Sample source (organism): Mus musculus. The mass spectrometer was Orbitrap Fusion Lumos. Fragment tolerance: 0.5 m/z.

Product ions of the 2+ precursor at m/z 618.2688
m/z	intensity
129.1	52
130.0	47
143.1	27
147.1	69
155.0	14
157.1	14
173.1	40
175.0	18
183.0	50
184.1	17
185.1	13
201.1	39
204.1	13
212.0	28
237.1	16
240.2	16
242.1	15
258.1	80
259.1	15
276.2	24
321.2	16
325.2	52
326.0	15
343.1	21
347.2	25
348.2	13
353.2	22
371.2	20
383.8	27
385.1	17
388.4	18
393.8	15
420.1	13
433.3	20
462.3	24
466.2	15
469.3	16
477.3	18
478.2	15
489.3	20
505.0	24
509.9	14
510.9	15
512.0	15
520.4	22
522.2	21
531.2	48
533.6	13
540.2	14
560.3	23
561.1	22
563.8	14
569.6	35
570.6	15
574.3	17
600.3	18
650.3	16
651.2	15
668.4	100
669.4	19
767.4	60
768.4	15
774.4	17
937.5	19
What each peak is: 147.1 is y1 +K | 276.2 is y2 +E | 347.2 is y3 +A | 462.3 is y4 +D | 383.8 is y6++ +HS(ph) | 433.3 is y7++ +V | 201.1 is b2 +EA | 258.1 is b3 +G | 371.2 is b4 +I | 774.4 is b7 +VHS(ph) | 129.1 is y1-H2O | 531.2 is y5-H3PO4 | 668.4 is y6-H3PO4 | 767.4 is y7-H3PO4 | 937.5 is y9-H3PO4 | 183.0 is b2-H2O | 240.2 is b3-H2O | 353.2 is b4-H2O | 173.1 is a2 | 343.1 is a4 | 569.6 is parent-H3PO4++ | 669.4 is y6-H3PO4 13C | 768.4 is y7-H3PO4 13C
Putative peptide: EAGIVHS(ph)DAEK
Reliability: very high
Chemical formula: C48H79N14O22P
Mass error: -0.0 ppm
Intensity explained: 53%
Bond coverage: 8 of 10
Protein match: Pinin (Pnn, O35691)
Residues: 340-350
Measured neutral mass: 1234.523 Da
Residues whose order the peaks leave open: E1-A2, H6-S7